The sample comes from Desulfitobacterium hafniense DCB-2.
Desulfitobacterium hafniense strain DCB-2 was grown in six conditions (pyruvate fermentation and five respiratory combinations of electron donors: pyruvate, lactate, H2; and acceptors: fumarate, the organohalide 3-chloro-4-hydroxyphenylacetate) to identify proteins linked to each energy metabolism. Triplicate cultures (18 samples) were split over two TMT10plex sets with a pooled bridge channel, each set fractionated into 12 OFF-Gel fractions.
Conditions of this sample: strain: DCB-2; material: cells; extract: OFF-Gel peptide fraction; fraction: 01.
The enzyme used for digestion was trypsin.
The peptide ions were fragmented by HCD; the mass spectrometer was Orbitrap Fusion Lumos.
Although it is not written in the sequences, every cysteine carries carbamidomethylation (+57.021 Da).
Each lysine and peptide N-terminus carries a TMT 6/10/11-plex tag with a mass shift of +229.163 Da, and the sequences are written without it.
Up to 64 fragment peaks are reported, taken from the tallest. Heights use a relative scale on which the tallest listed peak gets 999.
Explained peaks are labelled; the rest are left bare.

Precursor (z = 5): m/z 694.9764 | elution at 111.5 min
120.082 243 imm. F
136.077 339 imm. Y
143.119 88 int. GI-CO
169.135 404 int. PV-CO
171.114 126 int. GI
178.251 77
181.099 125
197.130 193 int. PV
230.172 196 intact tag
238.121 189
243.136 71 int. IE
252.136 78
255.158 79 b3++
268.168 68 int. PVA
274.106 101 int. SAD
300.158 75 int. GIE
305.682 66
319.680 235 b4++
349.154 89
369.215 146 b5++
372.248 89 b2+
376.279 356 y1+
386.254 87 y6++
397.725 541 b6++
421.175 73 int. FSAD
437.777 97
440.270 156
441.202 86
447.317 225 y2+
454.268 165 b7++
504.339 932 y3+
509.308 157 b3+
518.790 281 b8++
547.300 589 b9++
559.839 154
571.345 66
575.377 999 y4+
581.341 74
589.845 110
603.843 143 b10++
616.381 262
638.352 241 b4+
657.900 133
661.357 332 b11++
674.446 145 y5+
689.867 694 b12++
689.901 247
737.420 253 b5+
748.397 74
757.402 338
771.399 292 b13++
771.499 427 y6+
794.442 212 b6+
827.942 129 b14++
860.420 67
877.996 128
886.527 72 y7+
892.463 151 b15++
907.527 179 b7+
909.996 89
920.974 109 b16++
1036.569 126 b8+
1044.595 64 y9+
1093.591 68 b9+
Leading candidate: AAHEVGIEGLDGYLEGPTAVAFSADPVAGAK (very high)
Modifications: only the fixed ones
Chemical formula: C150[13C]8H246N36[15N]2O49
Bond coverage: 23 of 30
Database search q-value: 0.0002
Protein's organism: Desulfitobacterium hafniense
Stretches of unproven order: A1-A2, P17-F22, S23-A24